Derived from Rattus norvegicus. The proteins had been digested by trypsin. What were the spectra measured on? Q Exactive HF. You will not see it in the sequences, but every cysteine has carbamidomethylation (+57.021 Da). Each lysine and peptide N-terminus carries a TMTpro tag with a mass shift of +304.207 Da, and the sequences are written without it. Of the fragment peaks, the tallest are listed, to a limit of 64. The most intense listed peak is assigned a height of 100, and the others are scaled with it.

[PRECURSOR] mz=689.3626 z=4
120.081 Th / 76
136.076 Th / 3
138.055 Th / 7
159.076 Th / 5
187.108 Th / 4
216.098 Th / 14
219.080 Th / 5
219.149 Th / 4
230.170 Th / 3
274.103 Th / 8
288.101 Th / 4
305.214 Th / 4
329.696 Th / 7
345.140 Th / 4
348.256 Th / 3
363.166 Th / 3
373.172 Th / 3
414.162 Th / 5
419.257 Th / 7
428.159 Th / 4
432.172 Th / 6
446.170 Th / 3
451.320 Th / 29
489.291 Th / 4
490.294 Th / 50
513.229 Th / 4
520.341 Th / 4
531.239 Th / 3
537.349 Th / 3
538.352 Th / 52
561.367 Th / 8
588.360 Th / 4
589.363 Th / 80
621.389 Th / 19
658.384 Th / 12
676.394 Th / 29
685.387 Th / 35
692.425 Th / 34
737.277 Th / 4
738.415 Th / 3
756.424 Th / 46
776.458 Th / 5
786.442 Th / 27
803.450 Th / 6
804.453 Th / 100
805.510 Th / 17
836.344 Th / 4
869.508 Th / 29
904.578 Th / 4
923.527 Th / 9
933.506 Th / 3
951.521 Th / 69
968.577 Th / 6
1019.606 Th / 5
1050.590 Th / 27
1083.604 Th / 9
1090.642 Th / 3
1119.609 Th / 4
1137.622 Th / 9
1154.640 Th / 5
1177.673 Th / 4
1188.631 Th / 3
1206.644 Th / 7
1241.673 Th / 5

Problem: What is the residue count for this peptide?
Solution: Its length is 21 residues.

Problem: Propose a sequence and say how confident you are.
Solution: NAVSQFVSSMSASADVLAM[Oxidation]SK [99%]

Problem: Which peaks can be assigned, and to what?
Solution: 120.081 [Imm-F]; 159.076 [internal SA]; 187.108 [internal VS]; 216.098 [internal SQ]; 219.080 [internal SM]; 274.103 [internal SAD]; 305.214 [cleaved tag]; 345.140 [internal ASAD]; 363.166 [internal SQF]; 373.172 [internal SADV]; 419.257 [b1]; 451.320 [y1]; 490.294 [b2]; 520.341 [y2-18]; 538.352 [y2]; 561.367 [a3]; 589.363 [b3]; 621.389 [y3-64]; 658.384 [b4-18]; 676.394 [b4]; 685.387 [y3]; 692.425 [y4-64]; 738.415 [y4-18]; 756.424 [y4]; 776.458 [a5]; 786.442 [b5-18]; 804.453 [b5]; 805.510 [y5-64]; 869.508 [y5]; 904.578 [y6-64]; 923.527 [a6]; 933.506 [b6-18]; 951.521 [b6]; 968.577 [y6]; 1019.606 [y7-64]; 1050.590 [b7]; 1083.604 [y7]; 1090.642 [y8-64]; 1119.609 [b8-18]; 1137.622 [b8]; 1154.640 [y8]; 1177.673 [y9-64]; 1206.644 [b9-18]; 1241.673 [y9]

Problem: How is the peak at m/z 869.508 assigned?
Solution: The peak at m/z 869.508 is y5: the last 5 residues (LAMSK), charge 1+.

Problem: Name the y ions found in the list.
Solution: y1, y2, y3, y4, y5, y6, y7, y8 and y9.